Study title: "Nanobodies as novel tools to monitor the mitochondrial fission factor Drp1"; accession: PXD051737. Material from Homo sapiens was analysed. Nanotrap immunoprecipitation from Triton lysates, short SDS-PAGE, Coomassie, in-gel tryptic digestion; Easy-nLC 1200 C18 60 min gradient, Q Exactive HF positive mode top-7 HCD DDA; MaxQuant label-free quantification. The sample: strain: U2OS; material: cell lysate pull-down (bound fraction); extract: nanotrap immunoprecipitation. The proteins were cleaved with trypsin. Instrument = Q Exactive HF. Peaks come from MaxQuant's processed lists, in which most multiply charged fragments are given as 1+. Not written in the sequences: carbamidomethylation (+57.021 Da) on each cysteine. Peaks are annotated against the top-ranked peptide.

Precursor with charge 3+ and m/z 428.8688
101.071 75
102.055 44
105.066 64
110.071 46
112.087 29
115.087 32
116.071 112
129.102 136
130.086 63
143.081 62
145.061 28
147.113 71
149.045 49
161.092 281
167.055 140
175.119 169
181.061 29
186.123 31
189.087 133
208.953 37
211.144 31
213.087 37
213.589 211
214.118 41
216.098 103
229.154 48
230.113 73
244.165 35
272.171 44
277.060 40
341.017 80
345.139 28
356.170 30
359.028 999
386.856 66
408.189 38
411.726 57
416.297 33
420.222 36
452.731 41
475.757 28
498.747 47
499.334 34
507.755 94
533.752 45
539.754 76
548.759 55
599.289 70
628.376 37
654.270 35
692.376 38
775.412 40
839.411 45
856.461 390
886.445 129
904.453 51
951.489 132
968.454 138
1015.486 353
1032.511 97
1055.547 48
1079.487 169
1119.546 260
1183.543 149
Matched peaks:
- Imm-Q, 101.071
- Imm-E, 102.055
- Imm-R-NH3, 112.087
- y1-H2O, 129.102
- y1-NH3, 130.086
- y1, 147.113
- a2, 161.092
- b2, 189.087
- y3, 416.297
- y4-CH4SO, 499.334
- y8-H2O^2+, 539.754
- y8^2+, 548.759
- y5-CH4SO, 628.376
- y5, 692.376
- y6-CH4SO, 775.412
- y6, 839.411
- y7-CH4SO, 904.453
- y7, 968.454
- y8-CH4SO, 1032.511
- y8-NH3, 1079.487
- y9-CH4SO, 1119.546
- y9, 1183.543
Match: TSQEM[+15.9949]EM[+15.9949]LRK
Conf.: very strong
Modifications: oxidation on M5 and oxidation on M7
Error: -0.3 ppm
Intensity explained: 33%
Backbone bonds with an ion: 7 of 9
Protein's organism: Homo sapiens
Residues whose order the peaks leave open: E6-M7, L8-R9